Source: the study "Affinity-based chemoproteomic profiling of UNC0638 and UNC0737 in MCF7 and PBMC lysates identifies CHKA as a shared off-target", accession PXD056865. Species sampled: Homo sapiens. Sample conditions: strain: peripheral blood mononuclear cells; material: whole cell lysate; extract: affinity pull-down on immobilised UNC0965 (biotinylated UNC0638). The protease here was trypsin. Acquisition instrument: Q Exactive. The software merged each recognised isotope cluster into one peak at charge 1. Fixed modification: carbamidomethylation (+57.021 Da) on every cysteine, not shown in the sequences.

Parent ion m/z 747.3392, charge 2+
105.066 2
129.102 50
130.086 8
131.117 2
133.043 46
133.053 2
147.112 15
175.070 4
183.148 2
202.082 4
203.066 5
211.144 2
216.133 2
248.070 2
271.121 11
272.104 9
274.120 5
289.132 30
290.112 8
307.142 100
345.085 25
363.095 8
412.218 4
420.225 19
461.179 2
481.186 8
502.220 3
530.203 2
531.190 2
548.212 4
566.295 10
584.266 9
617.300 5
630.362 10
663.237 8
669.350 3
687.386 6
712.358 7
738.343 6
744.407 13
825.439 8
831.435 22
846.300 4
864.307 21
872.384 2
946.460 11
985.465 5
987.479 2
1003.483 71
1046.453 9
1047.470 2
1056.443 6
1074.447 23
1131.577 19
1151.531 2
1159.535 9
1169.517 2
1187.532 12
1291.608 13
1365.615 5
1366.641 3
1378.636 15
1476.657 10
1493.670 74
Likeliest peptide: DSCKGDSGGPLICK
Confidence: very strong, 99%
Modifications: only the fixed ones; Elemental formula: C59H100N18O23S2; Calculated monoisotopic mass: 1492.6650 Da; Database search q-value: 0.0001; Source protein: Granzyme K (GZMK, P49863); Residues: 208-221; Protein's organism: Homo sapiens; Stretches of unproven order: none
Annotation:
129.102  y1-H2O
130.086  y1-NH3
133.043  immonium C(cam)
147.112  y1
175.070  a2
183.148  PL-CO internal
202.082  SGG internal
203.066  b2
211.144  PL internal
248.070  SC internal
274.120  IC internal
289.132  y2-H2O
290.112  y2-NH3
307.142  y2
345.085  b3-H2O
363.095  b3
420.225  y3
461.179  CKGD internal
481.186  b10^2
530.203  b5-H2O
531.190  b5-NH3
548.212  b5
566.295  y11^2
630.362  y5
663.237  b6
687.386  y6
744.407  y7
831.435  y8
846.300  b9-H2O
864.307  b9
946.460  y9
985.465  y10-H2O
1003.483  y10
1046.453  a11
1056.443  b11-H2O
1074.447  b11
1131.577  y11
1159.535  a12
1169.517  b12-H2O
1187.532  b12
1291.608  y12
1378.636  y13
1493.670  precursor